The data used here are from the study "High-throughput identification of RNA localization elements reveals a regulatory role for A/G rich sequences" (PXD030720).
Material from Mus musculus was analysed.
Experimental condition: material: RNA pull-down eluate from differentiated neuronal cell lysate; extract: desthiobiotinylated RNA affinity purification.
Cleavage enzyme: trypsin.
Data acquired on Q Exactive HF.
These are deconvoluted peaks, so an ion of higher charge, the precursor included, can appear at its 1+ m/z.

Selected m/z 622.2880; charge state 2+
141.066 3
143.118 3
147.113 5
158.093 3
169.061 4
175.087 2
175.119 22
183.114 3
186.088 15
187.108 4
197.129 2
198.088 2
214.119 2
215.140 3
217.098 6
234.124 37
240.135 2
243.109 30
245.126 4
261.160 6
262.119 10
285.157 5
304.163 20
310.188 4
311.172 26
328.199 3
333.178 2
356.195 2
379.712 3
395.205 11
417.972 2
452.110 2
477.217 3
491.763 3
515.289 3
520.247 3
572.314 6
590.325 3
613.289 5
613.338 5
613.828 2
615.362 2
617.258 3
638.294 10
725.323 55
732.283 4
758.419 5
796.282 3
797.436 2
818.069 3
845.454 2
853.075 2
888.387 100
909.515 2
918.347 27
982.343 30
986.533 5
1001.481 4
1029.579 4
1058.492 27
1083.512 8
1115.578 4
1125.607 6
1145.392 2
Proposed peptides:
#1 ANGLYSNEGYR: 99%
Chemical formula: C53H78N16O19
Monoisotopic mass: 1242.5629 Da
Intensity explained: 49%
Bonds covered: 7 of 10
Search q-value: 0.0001
Species: Mus musculus
Observed mass: 1242.561 Da
Fragment ions:
mz,ion
175.119,y1
395.205,y3
638.294,y5
725.323,y6
888.387,y7
1058.492,y9
186.088,b2
243.109,b3
356.195,b4
169.061,b2-NH3
158.093,a2
328.199,a4
613.289,precursor-H2O++
285.157,internal-NGL